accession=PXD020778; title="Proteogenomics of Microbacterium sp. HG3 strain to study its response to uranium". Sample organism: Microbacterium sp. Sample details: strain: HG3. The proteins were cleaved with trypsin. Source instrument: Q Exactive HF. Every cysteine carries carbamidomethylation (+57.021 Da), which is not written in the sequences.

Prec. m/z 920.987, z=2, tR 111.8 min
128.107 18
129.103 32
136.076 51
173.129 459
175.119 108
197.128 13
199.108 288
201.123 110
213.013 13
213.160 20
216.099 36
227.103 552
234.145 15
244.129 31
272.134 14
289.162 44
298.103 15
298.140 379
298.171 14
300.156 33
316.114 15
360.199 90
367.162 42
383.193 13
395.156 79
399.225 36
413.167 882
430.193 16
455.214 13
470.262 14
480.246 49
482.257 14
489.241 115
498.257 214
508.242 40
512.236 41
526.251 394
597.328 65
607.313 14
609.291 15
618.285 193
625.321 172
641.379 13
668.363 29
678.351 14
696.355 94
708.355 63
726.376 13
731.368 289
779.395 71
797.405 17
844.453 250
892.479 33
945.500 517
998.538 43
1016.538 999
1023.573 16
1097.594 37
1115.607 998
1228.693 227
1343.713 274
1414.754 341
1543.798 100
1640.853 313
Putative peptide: TVPEADIVATLIEEANR, probability 99%
Monoisotopic mass: 1839.9578 Da
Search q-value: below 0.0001
Protein: Flavodoxin-dependent (E)-4-hydroxy-3-methylbut-2-enyl-diphosphate synthase (ispG, A0ACD4B218)
Location: 348-364
Observed mass: 1839.959 Da
Residues whose order the peaks leave open: T1-V2
Fragment annotation: {"y1": 175.119, "y2": 289.162, "y3": 360.199, "y4": 489.241, "y5": 618.285, "y6": 731.368, "y7": 844.453, "y8": 945.500, "y9": 1016.538, "y10": 1115.607, "y11": 1228.693, "y12": 1343.713, "y13": 1414.754, "y14": 1543.798, "y15": 1640.853, "b2": 201.123, "b5": 498.257, "y2-NH3": 272.134, "y10-H2O": 1097.594, "b5-H2O": 480.246, "b7-H2O": 708.355, "a2": 173.129, "a5": 470.262, "int(VP)": 197.128, "int(PE-CO)": 199.108, "int(IV)": 213.160, "int(PE)": 227.103, "int(EAD-H2O)": 298.103, "int(PEA)": 298.140, "int(ADI)": 300.156, "int(EAD)": 316.114, "int(ADIV)": 399.225, "int(PEAD)": 413.167, "int(PEADI)": 526.251, "int(PEADIV)": 625.321}